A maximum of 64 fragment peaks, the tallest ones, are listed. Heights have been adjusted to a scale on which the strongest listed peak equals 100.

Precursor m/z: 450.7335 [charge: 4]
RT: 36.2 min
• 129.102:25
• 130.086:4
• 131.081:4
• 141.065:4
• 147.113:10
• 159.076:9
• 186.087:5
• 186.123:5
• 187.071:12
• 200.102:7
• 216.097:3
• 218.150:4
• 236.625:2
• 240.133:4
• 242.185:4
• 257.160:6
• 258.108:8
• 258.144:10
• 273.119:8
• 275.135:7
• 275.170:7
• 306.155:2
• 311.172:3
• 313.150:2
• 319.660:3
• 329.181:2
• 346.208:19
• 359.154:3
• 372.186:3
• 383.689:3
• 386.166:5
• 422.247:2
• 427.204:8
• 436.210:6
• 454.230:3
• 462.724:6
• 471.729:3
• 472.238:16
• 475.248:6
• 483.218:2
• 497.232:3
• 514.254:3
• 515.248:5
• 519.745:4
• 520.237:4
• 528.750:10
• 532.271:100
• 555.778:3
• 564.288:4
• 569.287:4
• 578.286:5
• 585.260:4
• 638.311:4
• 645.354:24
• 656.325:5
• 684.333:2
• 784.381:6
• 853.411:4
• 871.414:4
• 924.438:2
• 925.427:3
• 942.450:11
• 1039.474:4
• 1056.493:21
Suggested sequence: LKDDPSQSANVLGEAQK [98%]
Modified residues: none; Elemental formula: C75H126N22O29; Calculated mass: 1798.9061 Da; Precursor mass error: -0.7 ppm; Share of listed intensity explained: 91%; Bond coverage: 14 of 16; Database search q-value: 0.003; Source protein: Immunoglobulin G-binding protein A (spa, P38507); Location: 68-84; Taxon: Staphylococcus aureus
Annotated peaks: 129.102 -> y1-H2O | 130.086 -> y1-NH3 | 131.081 -> internal-SA-CO | 141.065 -> internal-SA-H2O | 147.113 -> y1 | 159.076 -> internal-SA | 186.087 -> internal-AN | 187.071 -> internal-GE | 200.102 -> internal-AQ | 216.097 -> internal-SQ | 236.625 -> b4++ | 242.185 -> b2 | 257.160 -> y2-H2O | 258.108 -> internal-GEA | 258.144 -> y2-NH3 | 273.119 -> internal-SAN | 275.170 -> y2 | 313.150 -> internal-PSQ | 319.660 -> b6-H2O++ | 329.181 -> y3-NH3 | 346.208 -> y3 | 359.154 -> internal-KDD | 372.186 -> internal-SANV | 383.689 -> b7-H2O++ | 386.166 -> internal-GEAQ | 427.204 -> b8-H2O++ | 436.210 -> b8++ | 454.230 -> b4-H2O | 462.724 -> b9-H2O++ | 471.729 -> b9++ | 472.238 -> b4 | 475.248 -> y4 | 515.248 -> y5-NH3 | 519.745 -> b10-H2O++ | 520.237 -> b10-NH3++ | 528.750 -> b10++ | 532.271 -> y5 | 564.288 -> y11-NH3++ | 569.287 -> b5 | 578.286 -> b11++ | 585.260 -> internal-PSQSAN | 638.311 -> b6-H2O | 645.354 -> y6 | 656.325 -> b6 | 784.381 -> b7 | 871.414 -> b8 | 924.438 -> b9-H2O | 925.427 -> b9-NH3 | 942.450 -> b9 | 1039.474 -> b10-NH3 | 1056.493 -> b10

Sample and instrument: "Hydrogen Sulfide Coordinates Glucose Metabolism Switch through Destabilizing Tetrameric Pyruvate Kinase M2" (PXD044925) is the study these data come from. The sample was taken from Homo sapiens. Sample details: strain: MDA-MB-231; material: cell lysate; treatment: sodium hydrosulfide (NaHS); dose: 100 nM for 30 min; extract: anti-PKM2 immunoprecipitation. Protein digestion was performed with trypsin. For these spectra the fragmentation method was HCD.